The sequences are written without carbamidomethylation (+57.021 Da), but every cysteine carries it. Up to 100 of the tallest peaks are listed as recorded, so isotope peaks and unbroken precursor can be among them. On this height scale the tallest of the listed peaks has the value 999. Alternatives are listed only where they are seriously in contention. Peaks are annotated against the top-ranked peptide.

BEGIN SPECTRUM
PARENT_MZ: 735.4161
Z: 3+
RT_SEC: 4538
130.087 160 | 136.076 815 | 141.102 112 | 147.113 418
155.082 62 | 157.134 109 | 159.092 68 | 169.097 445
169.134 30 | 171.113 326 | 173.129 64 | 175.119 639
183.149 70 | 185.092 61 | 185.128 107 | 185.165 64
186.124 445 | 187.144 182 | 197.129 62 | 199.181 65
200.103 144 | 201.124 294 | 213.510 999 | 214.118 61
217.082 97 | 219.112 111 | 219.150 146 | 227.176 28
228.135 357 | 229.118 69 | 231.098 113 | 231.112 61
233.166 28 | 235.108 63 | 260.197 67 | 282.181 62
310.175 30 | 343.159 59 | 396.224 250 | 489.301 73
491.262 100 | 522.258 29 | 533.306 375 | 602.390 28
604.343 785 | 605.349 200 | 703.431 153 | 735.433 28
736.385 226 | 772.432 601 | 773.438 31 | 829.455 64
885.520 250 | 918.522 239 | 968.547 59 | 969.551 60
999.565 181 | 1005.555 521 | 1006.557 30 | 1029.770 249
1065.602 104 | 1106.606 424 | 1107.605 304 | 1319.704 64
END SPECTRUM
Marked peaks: 147.113 [y1] | 260.197 [y2] | 489.301 [y5] | 602.390 [y6] | 703.431 [y7] | 918.522 [y9] | 1005.555 [y10] | 1106.606 [y11] | 1319.704 [y13] | 491.262 [b5] | 604.343 [b6] | 772.432 [b8] | 885.520 [b9] | 999.565 [b10] | 130.087 [y1-17] | 141.102 [PA-28 internal] | 157.134 [AI-28 internal] | 169.097 [PA internal] | 173.129 [VT-28 internal] | 185.128 [AI internal] | 186.124 [GK internal] | 201.124 [VT internal] | 214.118 [NV internal] | 228.135 [IN internal] | 235.108 [YA internal] | 282.181 [AIP internal] | 396.224 [PAIN internal] | 136.076 [imm. Y] | 605.349 [b6 13C] | 773.438 [b8 13C] | 1006.557 [y10 13C] | 1107.605 [y11 13C]
Suggested sequence: AGKYAIPAINVTSSQTLSAALK
Assignment confidence: 99%
Not ruled out: n/a
Mods: none; Chemical formula: C98H166N26O31; Calculated mass: 2203.2212 Da; Cleavages seen: 13 of 21; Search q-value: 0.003; Order not fixed by the main ion series: A1-A5, P7-A8, S14-Q15, S18-A20

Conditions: Cleaved with trypsin. Instrument used: Q Exactive.